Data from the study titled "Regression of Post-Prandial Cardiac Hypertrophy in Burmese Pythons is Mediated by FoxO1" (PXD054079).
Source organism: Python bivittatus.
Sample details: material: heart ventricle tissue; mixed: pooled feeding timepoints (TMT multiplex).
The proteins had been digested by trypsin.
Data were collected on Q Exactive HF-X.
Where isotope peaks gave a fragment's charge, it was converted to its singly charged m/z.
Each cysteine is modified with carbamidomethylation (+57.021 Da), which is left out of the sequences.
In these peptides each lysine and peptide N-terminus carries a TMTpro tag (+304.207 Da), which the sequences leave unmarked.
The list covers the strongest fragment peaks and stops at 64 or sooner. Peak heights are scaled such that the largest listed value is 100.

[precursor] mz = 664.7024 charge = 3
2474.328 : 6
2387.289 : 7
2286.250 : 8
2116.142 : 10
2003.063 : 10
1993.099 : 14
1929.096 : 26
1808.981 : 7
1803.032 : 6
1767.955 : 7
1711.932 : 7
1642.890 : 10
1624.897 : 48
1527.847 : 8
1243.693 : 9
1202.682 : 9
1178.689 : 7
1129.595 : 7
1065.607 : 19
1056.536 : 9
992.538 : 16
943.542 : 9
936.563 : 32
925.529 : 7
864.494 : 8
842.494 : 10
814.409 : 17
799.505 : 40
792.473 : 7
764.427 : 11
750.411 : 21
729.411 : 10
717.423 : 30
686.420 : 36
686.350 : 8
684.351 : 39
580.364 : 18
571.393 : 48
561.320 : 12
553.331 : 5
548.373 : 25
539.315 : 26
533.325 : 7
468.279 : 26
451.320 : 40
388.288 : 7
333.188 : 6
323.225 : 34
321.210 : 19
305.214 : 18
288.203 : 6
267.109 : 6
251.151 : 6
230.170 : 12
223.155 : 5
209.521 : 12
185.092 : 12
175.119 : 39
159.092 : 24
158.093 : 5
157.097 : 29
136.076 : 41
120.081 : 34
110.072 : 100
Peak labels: 175.119 [y1], 288.203 [y2], 571.393 [y5], 686.420 [y6], 799.505 [y7], 936.563 [y8], 1065.607 [y9], 1178.689 [y10], 468.279 [b1], 539.315 [b2], 686.350 [b3], 814.409 [b4], 1056.536 [b6], 158.093 [y1-NH3], 750.411 [b4-CH4SO], 992.538 [b6-CH4SO], 1129.595 [b7-CH4SO], 110.072 [immonium H], 136.076 [immonium Y], 305.214 [tag ion]
Assignment: YAM(ox)QLEHLN(deam)GILLR
ID confidence: very high
Formula: C83[13C]7H147N21[15N]2O25S; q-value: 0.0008; Protein's organism: Python bivittatus; Order not shown by the fragments: G10-L12